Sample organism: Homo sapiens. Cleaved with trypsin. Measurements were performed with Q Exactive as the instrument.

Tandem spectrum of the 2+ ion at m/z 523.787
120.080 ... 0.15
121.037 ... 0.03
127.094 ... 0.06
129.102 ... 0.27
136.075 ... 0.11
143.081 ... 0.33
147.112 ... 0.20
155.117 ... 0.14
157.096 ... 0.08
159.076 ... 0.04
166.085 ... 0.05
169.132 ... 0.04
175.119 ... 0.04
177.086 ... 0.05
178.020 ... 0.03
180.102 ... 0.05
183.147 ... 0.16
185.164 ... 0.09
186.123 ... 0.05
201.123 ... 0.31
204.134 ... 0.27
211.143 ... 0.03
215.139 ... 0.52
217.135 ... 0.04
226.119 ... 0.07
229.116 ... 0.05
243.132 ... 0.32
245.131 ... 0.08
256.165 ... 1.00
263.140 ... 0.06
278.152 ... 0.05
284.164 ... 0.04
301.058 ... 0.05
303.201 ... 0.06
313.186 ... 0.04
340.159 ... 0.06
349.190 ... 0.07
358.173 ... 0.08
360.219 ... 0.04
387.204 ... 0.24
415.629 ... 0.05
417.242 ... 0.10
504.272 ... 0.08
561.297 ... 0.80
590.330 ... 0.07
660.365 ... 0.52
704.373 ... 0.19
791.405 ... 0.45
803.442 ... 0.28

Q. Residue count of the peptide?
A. 11 residues in total.

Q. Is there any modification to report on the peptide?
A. Yes, record carbamylation on the N-terminus.

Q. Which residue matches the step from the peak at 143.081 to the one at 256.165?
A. The gap amounts to 113.084; the matching residue is leucine or isoleucine (L/I) at residue mass 113.084.

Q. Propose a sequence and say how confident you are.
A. [Carbamyl]-VIMVGSGGVGK (0.85)

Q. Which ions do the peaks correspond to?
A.
129.102	y(1)-H2O+
143.081	b(1)+
147.112	y(1)+
157.096	VG internal
186.123	y(2)-H2O+
204.134	y(2)+
217.135	IM-CO internal
245.131	IM internal
256.165	b(2)+
303.201	y(3)+
360.219	y(4)+
387.204	b(3)+
417.242	y(5)+
504.272	y(6)+
561.297	y(7)+
660.365	y(8)+
791.405	y(9)+

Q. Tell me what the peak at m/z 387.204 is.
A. The peak at m/z 387.204 is assigned to b(3)+, which represents the first 3 residues (VIM), charge 1+.

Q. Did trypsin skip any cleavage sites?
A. No.

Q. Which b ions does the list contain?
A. b1, b2 and b3.

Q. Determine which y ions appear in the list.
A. y1, y2, y3, y4, y5, y6, y7, y8 and y9.